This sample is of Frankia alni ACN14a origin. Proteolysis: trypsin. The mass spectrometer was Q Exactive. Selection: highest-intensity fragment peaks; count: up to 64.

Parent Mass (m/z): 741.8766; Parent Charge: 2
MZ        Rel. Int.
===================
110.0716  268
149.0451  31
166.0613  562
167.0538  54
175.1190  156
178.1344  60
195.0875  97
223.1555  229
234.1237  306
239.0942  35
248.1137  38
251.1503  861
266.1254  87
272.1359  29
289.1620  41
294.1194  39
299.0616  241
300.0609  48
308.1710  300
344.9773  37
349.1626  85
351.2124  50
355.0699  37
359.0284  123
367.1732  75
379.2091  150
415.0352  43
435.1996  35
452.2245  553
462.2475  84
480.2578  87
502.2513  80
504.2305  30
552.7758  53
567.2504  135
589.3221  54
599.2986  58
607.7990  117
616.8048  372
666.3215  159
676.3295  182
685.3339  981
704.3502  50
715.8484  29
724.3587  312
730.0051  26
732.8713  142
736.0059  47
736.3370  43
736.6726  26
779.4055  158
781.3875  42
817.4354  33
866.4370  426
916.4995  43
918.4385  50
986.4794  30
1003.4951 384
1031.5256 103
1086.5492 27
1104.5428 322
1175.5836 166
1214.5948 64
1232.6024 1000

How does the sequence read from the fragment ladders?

Given a precursor m/z of 741.8766 and a charge of 2+, the neutral mass equals 1481.739 Da.

y ladder, read from the C-terminal end, beginning with water plus a proton (19.018):
y1 175.1190: +156.1012 = R
y2 289.1620: +114.0430 = N
y3 452.2245: +163.0625 = Y
y4 567.2504: +115.0259 = D
y5 666.3215: +99.0711 = V
y6 779.4055: +113.0840 = L/I
y7 866.4370: +87.0315 = S
y8 1003.4951: +137.0581 = H
y9 1104.5428: +101.0477 = T
y10 1175.5836: +71.0408 = A
y11 1232.6024: +57.0188 = G
The gap from the last y ion to the whole peptide (MH+) is 250.14, which corresponds to a gap that could be H + L/I

For the b series, read from the N-terminus and start from a proton (1.007):
b2 251.1503: +250.1430 = a gap that could be H + L/I
b3 308.1710: +57.0207 = G
b4 379.2091: +71.0381 = A
b5 480.2578: +101.0487 = T
b7 704.3502: +224.0924 = a gap that could be H + S
b8 817.4354: +113.0852 = L/I
b9 916.4995: +99.0641 = V
b10 1031.5256: +115.0261 = D
Gap between the last b ion and the whole peptide (MH+, less water): 433.21 = a stretch that the mass alone does not identify

So far the sequence reads <gap 250.1430>GATHSLVDYNR, with masses in place of the unread parts. Read L as L or I.

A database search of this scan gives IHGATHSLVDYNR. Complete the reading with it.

IH weighs 250.143, for the gap of 250.1430.
Whole peptide: calculated 1481.738 Da, measured 1481.739.

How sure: 0.99
Fragment matches: 110.0716 immonium H, 175.1190 y1, 195.0875 int. HG, 223.1555 a2, 251.1503 b2, 266.1254 int. HGA, 272.1359 y2-NH3, 289.1620 y2, 308.1710 b3, 351.2124 a4, 367.1732 int. HGAT, 379.2091 b4, 435.1996 y3-NH3, 452.2245 y3, 462.2475 b5-H2O, 480.2578 b5, 502.2513 y8^2, 552.7758 y9^2, 567.2504 y4, 607.7990 y11-H2O^2, 616.8048 y11^2, 666.3215 y5, 676.3295 y12-H2O^2, 685.3339 y12^2, 704.3502 b7, 732.8713 p-H2O^2, 779.4055 y6, 817.4354 b8, 866.4370 y7, 916.4995 b9, 1003.4951 y8, 1031.5256 b10, 1104.5428 y9, 1175.5836 y10, 1214.5948 y11-H2O, 1232.6024 y11